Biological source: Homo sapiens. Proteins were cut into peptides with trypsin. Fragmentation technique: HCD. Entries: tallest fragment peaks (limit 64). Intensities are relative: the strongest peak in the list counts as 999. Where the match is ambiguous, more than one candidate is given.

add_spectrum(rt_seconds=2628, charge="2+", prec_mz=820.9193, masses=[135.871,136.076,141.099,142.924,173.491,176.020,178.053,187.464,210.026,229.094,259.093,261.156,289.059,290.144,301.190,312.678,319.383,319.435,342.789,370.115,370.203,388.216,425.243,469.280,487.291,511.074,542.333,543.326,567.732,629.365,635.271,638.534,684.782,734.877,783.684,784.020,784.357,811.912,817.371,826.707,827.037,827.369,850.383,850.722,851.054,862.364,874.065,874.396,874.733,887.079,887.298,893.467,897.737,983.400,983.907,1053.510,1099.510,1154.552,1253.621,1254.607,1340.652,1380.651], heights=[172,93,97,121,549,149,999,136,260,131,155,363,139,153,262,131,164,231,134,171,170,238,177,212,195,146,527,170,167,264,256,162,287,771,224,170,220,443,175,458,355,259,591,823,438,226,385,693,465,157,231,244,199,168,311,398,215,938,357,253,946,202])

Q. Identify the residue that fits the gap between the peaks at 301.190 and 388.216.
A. Difference 87.026, in line with serine (S) (residue mass 87.032).

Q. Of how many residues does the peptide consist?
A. 15 residues.

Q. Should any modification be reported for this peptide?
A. Yes. Mods: carbamidomethylation on C7.

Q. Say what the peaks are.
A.
y2 261.156
y5 542.333
y6 629.365
y8 893.467
y9 1053.510
y10 1154.552
y11 1253.621
y12 1340.652
y13^2+ 734.877
b3 301.190
b4 388.216
b5 487.291
b10 1099.510
b4-H2O 370.203
b5-H2O 469.280
p-H2O^2+ 811.912
Imm-Y 136.076

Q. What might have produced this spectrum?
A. TAKSVTC[+57.0215]TYSPALNK
ID confidence: 99%
Not ruled out: none close

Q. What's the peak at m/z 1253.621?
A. Peak m/z 1253.621 -> y11: the last 11 residues (VTCTYSPALNK), charge 1+.

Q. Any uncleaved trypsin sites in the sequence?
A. The count is 1, after K3.

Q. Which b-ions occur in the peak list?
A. b3, b4, b5 and b10.

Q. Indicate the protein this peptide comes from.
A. Cellular tumor antigen p53 (TP53, P04637), residues 118 to 132.